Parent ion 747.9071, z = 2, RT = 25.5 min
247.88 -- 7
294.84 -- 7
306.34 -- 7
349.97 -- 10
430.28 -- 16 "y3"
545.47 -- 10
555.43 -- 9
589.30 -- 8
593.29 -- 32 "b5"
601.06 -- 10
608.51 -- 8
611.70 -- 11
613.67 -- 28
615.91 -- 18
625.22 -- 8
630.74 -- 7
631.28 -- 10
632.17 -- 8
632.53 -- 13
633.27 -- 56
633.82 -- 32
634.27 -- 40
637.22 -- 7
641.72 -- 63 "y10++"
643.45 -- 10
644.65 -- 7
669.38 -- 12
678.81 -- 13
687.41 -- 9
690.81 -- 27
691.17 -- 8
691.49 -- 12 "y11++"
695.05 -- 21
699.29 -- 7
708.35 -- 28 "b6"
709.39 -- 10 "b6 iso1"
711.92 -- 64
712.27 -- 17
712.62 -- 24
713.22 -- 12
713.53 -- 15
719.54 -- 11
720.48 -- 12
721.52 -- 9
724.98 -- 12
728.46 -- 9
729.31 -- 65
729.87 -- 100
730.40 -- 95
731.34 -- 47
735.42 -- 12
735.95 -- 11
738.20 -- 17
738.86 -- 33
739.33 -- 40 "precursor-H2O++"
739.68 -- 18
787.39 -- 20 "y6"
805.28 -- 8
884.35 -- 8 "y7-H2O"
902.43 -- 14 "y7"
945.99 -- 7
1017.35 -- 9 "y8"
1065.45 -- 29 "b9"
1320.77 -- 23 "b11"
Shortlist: {"LVHKDDIEDVRR": "99%"}
Theoretical neutral mass: 1493.7950 Da
Error: +3.1 ppm
Bonds covered: 7 of 11
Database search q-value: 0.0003
Residues whose order the peaks leave open: H3-K4, I7-D9, V10-R11

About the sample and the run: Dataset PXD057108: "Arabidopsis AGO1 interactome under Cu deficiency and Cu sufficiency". Organism(s): Arabidopsis thaliana. Sample details: strain: Col-0; material: seedlings; time: 12 days growth; extract: Strep-Tactin affinity purification of TST-AGO1 complexes. The protein sample was treated with trypsin for digestion. Spectra were recorded on Orbitrap Fusion using CID fragmentation. Fragment tolerance: 0.5 m/z.